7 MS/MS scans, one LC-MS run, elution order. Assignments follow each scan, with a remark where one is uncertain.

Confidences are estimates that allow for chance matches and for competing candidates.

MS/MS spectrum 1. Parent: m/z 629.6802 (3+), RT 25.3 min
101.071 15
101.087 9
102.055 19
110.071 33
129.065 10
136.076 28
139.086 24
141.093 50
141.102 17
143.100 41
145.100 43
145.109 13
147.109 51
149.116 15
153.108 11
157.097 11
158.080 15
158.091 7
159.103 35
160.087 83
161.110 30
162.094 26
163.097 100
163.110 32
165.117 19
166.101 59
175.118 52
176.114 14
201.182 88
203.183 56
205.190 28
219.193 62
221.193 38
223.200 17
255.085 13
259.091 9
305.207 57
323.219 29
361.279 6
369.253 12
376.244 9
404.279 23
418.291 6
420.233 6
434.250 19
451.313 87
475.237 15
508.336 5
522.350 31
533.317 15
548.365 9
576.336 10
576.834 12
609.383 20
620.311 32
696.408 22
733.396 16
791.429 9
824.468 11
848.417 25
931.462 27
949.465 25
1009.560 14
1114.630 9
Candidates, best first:
- [iTRAQ8plex]-EGELDTLGASSAK[iTRAQ8plex] as its M+1 isotope	0.99
Calculated mass: 1885.0254 Da
Share of listed intensity explained: 23%
Bond coverage: 10 of 12
From protein: Chitinase (MAE_26300, B0JIF4)
Location: 64-76
Protein's organism: Microcystis aeruginosa
Observed mass: 1886.019 Da (M+1 peak)
Labelled peaks:
451.313 → y1
305.207 → cleaved tag
620.311 → b3
522.350 → y2
931.462 → b6-H2O
848.417 → b5
949.465 → b6
696.408 → y4
609.383 → y3
102.055 → immonium E
434.250 → b1
733.396 → b4
824.468 → y6

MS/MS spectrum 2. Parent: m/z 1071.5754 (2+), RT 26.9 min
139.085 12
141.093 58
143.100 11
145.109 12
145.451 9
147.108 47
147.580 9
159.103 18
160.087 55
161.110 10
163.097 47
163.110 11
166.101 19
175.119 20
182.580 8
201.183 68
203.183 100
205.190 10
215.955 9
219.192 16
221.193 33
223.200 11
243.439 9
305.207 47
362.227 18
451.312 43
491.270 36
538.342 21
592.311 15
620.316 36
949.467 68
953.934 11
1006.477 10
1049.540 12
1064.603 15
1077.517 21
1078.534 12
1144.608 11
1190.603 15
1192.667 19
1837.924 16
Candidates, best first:
- [iTRAQ8plex]-GEEITDGAIEGVQSK[iTRAQ8plex] as its M+1 isotope	0.99
Calculated mass: 2140.1473 Da
Share of listed intensity explained: 35%
Bond coverage: 9 of 14
From protein: Ornithine carbamoyltransferase (argF, B0JGG6)
Location: 271-285
Protein's organism: Microcystis aeruginosa
Observed mass: 2141.136 Da (M+1 peak)
Labelled peaks:
949.467 → b6
305.207 → cleaved tag
451.312 → y1
620.316 → b3
491.270 → b2
1077.517 → b8
538.342 → y2
1192.667 → y9
362.227 → b1
1190.603 → b9
592.311 → a3
1064.603 → y7
1006.477 → b7

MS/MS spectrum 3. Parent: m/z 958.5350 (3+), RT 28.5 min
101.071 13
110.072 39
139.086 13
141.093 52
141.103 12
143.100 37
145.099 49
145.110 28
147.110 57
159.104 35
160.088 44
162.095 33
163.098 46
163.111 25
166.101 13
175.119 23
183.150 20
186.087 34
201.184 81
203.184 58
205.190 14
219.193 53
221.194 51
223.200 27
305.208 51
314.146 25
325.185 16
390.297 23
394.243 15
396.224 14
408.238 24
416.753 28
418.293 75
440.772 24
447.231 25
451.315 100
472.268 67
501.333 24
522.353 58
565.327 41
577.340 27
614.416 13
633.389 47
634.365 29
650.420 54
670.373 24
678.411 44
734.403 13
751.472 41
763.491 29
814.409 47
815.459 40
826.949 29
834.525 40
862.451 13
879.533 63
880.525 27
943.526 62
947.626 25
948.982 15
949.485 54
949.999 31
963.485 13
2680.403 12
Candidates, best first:
- [iTRAQ8plex]-IM[Oxidation]IHQPLGGAQ[Deamidated]GQASDIAIQAK[iTRAQ8plex] as its M+1 isotope	0.80
- [iTRAQ8plex]-IM[Oxidation]IHQPLGGAQGQ[Deamidated]ASDIAIQAK[iTRAQ8plex] as its M+1 isotope	0.10
From protein: ATP-dependent Clp protease proteolytic subunit (clpP, B0JL95)
Location: 148-169
Protein's organism: Microcystis aeruginosa
Observed mass: 2872.583 Da (M+1 peak)
Labelled peaks for the first candidate:
451.315 → y1
418.293 → b1
472.268 → b5²⁺
879.533 → b5-CH4SO
943.526 → b5
522.353 → y2
650.420 → y3
633.389 → y3-NH3
678.411 → b3
751.472 → b4-CH4SO
565.327 → b2
815.459 → b4
834.525 → y5
110.072 → immonium H
186.087 → internal-GGA
763.491 → y4
634.365 → b9²⁺
826.949 → b13²⁺
577.340 → b7²⁺
947.626 → y6
408.238 → b4²⁺
501.333 → b2-CH4SO
390.297 → a1
325.185 → internal-PLGG
396.224 → internal-QPLG
614.416 → b3-CH4SO
862.451 → b14²⁺
734.403 → b11²⁺
101.071 → immonium Q
963.485 → b16²⁺

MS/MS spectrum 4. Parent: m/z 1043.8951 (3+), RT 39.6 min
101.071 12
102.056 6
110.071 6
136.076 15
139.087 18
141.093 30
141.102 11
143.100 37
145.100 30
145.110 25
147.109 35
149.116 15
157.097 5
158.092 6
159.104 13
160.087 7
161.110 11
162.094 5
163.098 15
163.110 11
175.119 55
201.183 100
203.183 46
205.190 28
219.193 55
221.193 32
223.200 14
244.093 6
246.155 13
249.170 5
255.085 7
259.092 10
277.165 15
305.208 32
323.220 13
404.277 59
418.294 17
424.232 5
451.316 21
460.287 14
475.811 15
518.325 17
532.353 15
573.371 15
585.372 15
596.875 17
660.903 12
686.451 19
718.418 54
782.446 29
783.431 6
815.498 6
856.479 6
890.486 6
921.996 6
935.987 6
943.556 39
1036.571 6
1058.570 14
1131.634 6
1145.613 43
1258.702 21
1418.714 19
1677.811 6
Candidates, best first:
- [iTRAQ8plex]-VNK[iTRAQ8plex]LEQDQFC[Carbamidomethyl]ISDQEILTLAR as its M+1 isotope	0.98
Calculated mass: 3127.6797 Da
Share of listed intensity explained: 43%
Bond coverage: 19 of 20
From protein: Phosphoenolpyruvate synthase (MAE_02620, B0JM67)
Location: 294-314
Protein's organism: Microcystis aeruginosa
Observed mass: 3128.663 Da (M+1 peak)
Labelled peaks:
404.277 → b1
175.119 → y1
718.418 → b7²⁺
1145.613 → y10
943.556 → y8
305.208 → cleaved tag
782.446 → b8²⁺
1258.702 → y11
686.451 → y6
1418.714 → y12
596.875 → b5²⁺
518.325 → b2
475.811 → b3²⁺
532.353 → b4²⁺
573.371 → y5
1058.570 → y9
460.287 → y4
246.155 → y2
660.903 → b6²⁺
101.071 → immonium Q
935.987 → b10²⁺
158.092 → y1-NH3
815.498 → y7
102.056 → immonium E

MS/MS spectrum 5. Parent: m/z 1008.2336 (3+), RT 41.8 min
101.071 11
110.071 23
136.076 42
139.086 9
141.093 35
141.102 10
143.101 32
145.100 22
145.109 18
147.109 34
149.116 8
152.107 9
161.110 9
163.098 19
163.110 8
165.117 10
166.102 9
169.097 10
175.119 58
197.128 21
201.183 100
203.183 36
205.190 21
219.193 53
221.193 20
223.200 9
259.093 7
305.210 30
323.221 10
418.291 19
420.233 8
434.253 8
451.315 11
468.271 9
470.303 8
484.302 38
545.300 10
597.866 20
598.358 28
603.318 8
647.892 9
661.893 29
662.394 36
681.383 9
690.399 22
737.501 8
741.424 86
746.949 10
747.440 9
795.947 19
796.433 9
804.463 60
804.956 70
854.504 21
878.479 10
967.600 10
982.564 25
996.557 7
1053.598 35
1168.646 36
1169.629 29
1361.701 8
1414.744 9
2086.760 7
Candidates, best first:
- [iTRAQ8plex]-K[iTRAQ8plex]TEINQGLDFVN[Deamidated]AQLPVLQER as its M+1 isotope	0.85
Calculated mass: 3020.6756 Da
Share of listed intensity explained: 40%
Bond coverage: 14 of 20
From protein: non-specific protein-tyrosine kinase (MAE_32940, B0JLU2)
Location: 195-215
Protein's organism: Microcystis aeruginosa
Observed mass: 3021.679 Da (M+1 peak)
Labelled peaks:
741.424 → y6
804.463 → b9²⁺
175.119 → y1
484.302 → b3²⁺
662.394 → b6²⁺ 13C
1168.646 → y10
1053.598 → y9
305.210 → cleaved tag
661.893 → b6²⁺
982.564 → y8
690.399 → b7²⁺
854.504 → y7
597.866 → b5²⁺
795.947 → b9-NH3²⁺
101.071 → immonium Q
967.600 → b3
746.949 → b8²⁺
545.300 → y4
1414.744 → y12
737.501 → b1

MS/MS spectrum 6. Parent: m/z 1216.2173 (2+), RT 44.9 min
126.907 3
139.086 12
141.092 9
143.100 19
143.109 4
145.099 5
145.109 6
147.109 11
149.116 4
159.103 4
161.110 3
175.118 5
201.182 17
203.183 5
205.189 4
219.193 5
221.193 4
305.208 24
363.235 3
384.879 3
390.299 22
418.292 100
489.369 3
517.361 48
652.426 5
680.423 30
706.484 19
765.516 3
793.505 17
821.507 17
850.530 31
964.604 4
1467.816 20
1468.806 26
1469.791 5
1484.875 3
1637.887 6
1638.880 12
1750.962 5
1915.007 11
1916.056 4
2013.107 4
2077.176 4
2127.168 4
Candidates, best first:
- [iTRAQ8plex]-IVYLGLPLFSSDDVK[iTRAQ8plex]R as its M+1 isotope	0.99
Calculated mass: 2429.4144 Da
Share of listed intensity explained: 67%
Bond coverage: 9 of 15
From protein: ATP-dependent Clp protease proteolytic subunit (clpP, B0JHX9)
Location: 34-49
Protein's organism: Microcystis aeruginosa
Observed mass: 2430.420 Da (M+1 peak)
Labelled peaks:
418.292 → b1
517.361 → b2
850.530 → b5
680.423 → b3
305.208 → cleaved tag
390.299 → a1
1467.816 → y10
706.484 → y3
793.505 → b4
821.507 → y4
1638.880 → y12 13C
1637.887 → y12
1750.962 → y13
175.118 → y1
652.426 → a3
2013.107 → y15
765.516 → a4
489.369 → a2

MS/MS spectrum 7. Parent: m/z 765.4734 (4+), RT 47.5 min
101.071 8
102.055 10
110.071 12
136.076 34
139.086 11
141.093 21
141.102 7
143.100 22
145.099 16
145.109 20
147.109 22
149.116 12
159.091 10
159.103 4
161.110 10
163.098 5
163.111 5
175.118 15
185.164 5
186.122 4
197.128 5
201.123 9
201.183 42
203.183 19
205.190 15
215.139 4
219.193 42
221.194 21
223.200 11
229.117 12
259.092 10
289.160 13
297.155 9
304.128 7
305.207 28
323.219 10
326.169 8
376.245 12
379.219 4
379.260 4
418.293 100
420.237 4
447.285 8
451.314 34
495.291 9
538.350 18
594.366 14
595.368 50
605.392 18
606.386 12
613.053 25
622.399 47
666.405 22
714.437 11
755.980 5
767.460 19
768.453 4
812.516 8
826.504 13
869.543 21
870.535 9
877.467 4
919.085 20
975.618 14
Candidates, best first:
- [iTRAQ8plex]-IPAQPK[iTRAQ8plex]PGLINVLVEITAGSK[iTRAQ8plex] as its M+1 isotope	0.99
Calculated mass: 3056.8730 Da
Share of listed intensity explained: 41%
Bond coverage: 13 of 20
From protein: Inorganic pyrophosphatase (ppa, B0JUS6)
Location: 6-26
Protein's organism: Microcystis aeruginosa
Observed mass: 3057.864 Da (M+1 peak)
Labelled peaks:
418.293 → b1
595.368 → y3
622.399 → b6²⁺
451.314 → y1
666.405 → y4
869.543 → b11²⁺
919.085 → b12²⁺
767.460 → y5
538.350 → y2
975.618 → b13²⁺
826.504 → internal-PAQPK[iTRAQ8plex]
714.437 → b4
102.055 → immonium E
297.155 → internal-PAQ
495.291 → internal-PGLIN
101.071 → immonium Q
812.516 → b10²⁺
755.980 → b9²⁺

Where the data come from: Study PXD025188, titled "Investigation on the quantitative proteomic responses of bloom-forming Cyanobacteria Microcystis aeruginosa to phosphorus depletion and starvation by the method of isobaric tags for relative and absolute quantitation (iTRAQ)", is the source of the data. Biological source: Microcystis aeruginosa. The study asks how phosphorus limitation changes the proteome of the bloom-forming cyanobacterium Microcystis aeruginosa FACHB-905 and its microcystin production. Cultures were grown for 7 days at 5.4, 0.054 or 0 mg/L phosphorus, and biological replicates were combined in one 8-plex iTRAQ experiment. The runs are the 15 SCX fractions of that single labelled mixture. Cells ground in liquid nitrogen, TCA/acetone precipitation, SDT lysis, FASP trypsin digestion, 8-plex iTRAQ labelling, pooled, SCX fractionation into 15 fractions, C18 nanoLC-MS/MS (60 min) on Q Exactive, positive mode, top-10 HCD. Experimental condition: strain: FACHB-905; material: cells; medium: BG-11 with varied phosphorus; time: 7 days; mixed conditions: phosphorus 5.4 mg/L (2 replicates), 0.054 mg/L (3 replicates), 0 mg/L (3 replicates); fraction: SCX fraction 10. The digestion used trypsin. Instrument and fragmentation method: Q Exactive HF, HCD.